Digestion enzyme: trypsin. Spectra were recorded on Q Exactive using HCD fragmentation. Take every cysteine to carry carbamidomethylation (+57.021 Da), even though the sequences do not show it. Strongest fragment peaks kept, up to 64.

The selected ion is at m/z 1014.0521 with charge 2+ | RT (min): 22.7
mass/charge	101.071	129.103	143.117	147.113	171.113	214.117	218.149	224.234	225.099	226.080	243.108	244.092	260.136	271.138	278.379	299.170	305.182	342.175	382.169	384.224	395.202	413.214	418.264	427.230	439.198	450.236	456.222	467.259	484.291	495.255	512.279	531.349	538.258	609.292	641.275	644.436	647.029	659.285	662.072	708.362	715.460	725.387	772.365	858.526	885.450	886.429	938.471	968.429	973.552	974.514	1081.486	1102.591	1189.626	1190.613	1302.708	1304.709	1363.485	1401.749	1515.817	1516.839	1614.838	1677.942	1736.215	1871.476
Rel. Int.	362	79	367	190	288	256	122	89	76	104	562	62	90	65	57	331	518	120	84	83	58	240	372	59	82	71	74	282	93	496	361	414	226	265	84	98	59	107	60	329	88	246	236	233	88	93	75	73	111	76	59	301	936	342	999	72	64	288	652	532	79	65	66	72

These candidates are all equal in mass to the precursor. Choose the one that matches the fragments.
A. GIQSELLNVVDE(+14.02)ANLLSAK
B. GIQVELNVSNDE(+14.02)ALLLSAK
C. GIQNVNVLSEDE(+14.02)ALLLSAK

C; GIQNVNVLSEDE(+14.02)ALLLSAK. b and y ions matched to peaks: 8 for A, 11 for B and 18 for C.

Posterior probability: 0.90
Peak annotations:
101.071: immonium Q
129.103: y1-H2O
143.117: a2
147.113: y1
171.113: b2
214.117: NV internal
218.149: y2
243.108: QN internal
299.170: b3
305.182: y3
342.175: QNV internal
395.202: b4-H2O
413.214: b4
418.264: y4
427.230: NVNV internal
456.222: QNVN internal
495.255: b5-NH3
512.279: b5
531.349: y5
609.292: b6-NH3
644.436: y6
708.362: b7-NH3
715.460: y7
725.387: b7
858.526: y8
973.552: y9
1102.591: y10
1189.626: y11
1302.708: y12
1515.817: y14